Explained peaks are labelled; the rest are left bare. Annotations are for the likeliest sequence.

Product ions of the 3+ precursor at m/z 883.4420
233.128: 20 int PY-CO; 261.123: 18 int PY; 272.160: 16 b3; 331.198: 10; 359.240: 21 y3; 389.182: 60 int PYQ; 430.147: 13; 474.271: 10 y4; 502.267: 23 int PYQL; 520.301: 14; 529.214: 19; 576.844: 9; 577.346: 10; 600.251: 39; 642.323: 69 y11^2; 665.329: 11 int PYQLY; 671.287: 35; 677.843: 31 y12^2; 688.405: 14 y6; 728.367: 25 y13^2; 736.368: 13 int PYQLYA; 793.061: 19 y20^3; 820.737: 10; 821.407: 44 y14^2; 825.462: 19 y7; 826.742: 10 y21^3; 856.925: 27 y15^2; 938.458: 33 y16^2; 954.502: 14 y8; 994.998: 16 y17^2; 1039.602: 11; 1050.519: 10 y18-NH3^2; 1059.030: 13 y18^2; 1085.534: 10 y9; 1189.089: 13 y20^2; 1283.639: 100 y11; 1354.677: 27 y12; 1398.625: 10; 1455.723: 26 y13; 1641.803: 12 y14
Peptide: VATPYQLYAWTAPTMEHTLDAIR [almost certain, 99%]
Calculated monoisotopic mass: 2647.3105 Da
Error: -2.4 ppm
Share of listed intensity explained: 80%
Backbone bonds with an ion: 16 of 22
Source protein: Clu domain-containing protein (PSYICH_LOCUS353, A0A9P0CC40)
Protein positions: 336-358
Neutral mass: 2647.304 Da
Residues the ladder does not order: V1-A2, P4-Y5, P13-T14, T18-L19, A21-R23

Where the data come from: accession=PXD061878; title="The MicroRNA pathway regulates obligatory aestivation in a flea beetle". The sample derives from Psylliodes chrysocephalus. Sample conditions: material: whole body, adult females (pool of 4). Digestion of the proteins employed trypsin. Instrument and fragmentation method: Q Exactive, HCD.